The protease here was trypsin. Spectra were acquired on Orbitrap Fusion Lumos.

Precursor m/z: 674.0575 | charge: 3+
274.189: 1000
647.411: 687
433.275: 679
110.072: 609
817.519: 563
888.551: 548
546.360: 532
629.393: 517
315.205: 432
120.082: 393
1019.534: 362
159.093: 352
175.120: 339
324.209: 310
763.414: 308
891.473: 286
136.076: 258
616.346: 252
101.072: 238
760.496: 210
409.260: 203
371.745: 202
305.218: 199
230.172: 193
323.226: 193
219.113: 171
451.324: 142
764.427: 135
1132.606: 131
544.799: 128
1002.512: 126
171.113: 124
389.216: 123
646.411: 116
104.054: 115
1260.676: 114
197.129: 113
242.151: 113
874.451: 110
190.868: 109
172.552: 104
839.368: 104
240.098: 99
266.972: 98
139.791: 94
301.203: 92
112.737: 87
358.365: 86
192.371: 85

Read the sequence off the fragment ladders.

The precursor has m/z 674.0575 and charge 3+, which gives a neutral mass of 2019.151 Da.

The y series is read from the C-terminus and starts from water plus a proton (19.018):
y1 175.120: +156.102 = R
y2 274.189: +99.069 = V
y3 389.216: +115.027 = D
y5 616.346: +227.130 = a gap that fits A + R, or L/I + N, or Q + V (order open)
y6 763.414: +147.068 = F
y7 891.473: +128.059 = Q
y8 1019.534: +128.061 = Q
y? 1260.676: +241.142 = a gap that fits L/I + Q (order open)
Gap from the last y ion to MH+: 759.48 = unidentified residues

b series, reading in from the N-terminus, initial value a proton (1.007):
b1 433.275: +432.268 = Q with the terminal +304.21
b2 546.360: +113.085 = L/I
b3 647.411: +101.051 = T
b4 760.496: +113.085 = L/I
b5 817.519: +57.023 = G
b6 888.551: +71.032 = A

Between the cleavages of b 888.551 and y 1019.534, by the precursor mass: 113.08 = L/I

Combined: [TMTpro]-QLTLGALQQF[227.130]DVR. These steps give only the mass of each gap. Mass does not tell L from I, so L stands for either.

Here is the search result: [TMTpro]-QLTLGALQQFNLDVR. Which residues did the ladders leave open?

NL weighs 227.127, for the gap of 227.130.
Calculated mass 2019.144 Da; observed 2019.151 Da.

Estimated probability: 99%
Assignments: y2 274.189; b3 647.411; b1 433.275; b5 817.519; b6 888.551; b2 546.360; b3-H2O 629.393; immonium F 120.082; y8 1019.534; y1 175.120; y6 763.414; y7 891.473; y5 616.346; immonium Q 101.072; b4 760.496; whole tag 305.218; y8-NH3 1002.512; internal LG 171.113; y3 389.216; y11 1260.676; internal LQ 242.151; y7-NH3 874.451